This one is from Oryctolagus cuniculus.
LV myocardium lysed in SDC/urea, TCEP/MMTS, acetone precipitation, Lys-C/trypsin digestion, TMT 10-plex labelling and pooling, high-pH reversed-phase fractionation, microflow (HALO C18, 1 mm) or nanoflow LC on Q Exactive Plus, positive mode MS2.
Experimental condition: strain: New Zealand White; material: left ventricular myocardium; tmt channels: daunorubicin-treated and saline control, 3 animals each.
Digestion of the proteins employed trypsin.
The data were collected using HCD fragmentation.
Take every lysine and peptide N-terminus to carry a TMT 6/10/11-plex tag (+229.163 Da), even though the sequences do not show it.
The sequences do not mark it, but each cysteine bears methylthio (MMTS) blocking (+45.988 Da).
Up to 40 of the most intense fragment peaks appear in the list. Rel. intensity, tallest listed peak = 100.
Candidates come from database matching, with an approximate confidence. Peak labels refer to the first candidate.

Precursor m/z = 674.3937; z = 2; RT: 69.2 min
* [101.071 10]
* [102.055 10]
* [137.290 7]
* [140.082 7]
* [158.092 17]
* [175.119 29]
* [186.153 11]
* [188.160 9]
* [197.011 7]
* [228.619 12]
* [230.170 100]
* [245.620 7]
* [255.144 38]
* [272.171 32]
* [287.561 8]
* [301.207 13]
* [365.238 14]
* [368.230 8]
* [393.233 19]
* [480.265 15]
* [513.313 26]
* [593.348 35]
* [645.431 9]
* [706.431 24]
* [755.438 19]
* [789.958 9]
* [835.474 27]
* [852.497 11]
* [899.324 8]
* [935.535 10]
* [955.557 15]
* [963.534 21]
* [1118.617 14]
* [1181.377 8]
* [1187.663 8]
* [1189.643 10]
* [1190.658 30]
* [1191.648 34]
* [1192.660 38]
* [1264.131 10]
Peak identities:
230.170,tag ion
255.144,y2-NH3
593.348,b3
272.171,y2
175.119,y1
835.474,b5
513.313,y4
706.431,b4
963.534,b6
393.233,b1
755.438,y6
158.092,y1-NH3
480.265,b2
955.557,y8
365.238,a1
935.535,a6
102.055,imm(E)
101.071,imm(Q)
368.230,y3-NH3
Leading candidate: YSILEQLPR, firm, 99%
Mods: only the fixed ones
Molecular formula: C59[13C]4H103N14[15N]O17
Precursor mass error: -2.4 ppm
Backbone bonds with an ion: 8 of 8
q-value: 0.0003